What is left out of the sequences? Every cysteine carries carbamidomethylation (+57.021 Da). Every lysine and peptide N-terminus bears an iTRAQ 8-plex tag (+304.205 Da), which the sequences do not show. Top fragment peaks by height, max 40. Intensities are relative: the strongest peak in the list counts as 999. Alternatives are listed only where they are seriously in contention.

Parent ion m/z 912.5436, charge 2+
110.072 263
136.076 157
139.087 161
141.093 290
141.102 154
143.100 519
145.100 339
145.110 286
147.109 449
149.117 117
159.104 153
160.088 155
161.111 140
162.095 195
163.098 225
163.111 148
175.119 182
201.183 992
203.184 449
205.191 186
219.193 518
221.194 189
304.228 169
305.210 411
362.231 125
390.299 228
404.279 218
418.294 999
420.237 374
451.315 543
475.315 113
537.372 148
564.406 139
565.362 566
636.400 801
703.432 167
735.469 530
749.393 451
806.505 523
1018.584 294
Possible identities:
  LFAVAPNQ[Deamidated]NLK, medium
  LFAVAPNQN[Deamidated]LK, very low
Protein's organism: Homo sapiens
Measured neutral mass: 1823.073 Da
Fragment annotation for the leading candidate:
305.21,intact tag
390.30,a1
418.29,b1
451.32,y1
537.37,a2
564.41,y2
565.36,b2
636.40,b3
735.47,b4
806.51,b5
1018.58,y6

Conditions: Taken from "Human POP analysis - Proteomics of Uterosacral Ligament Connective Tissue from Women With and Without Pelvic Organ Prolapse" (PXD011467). In terms of species, the sample is from Homo sapiens. Enzyme: trypsin. Data acquired on Q Exactive.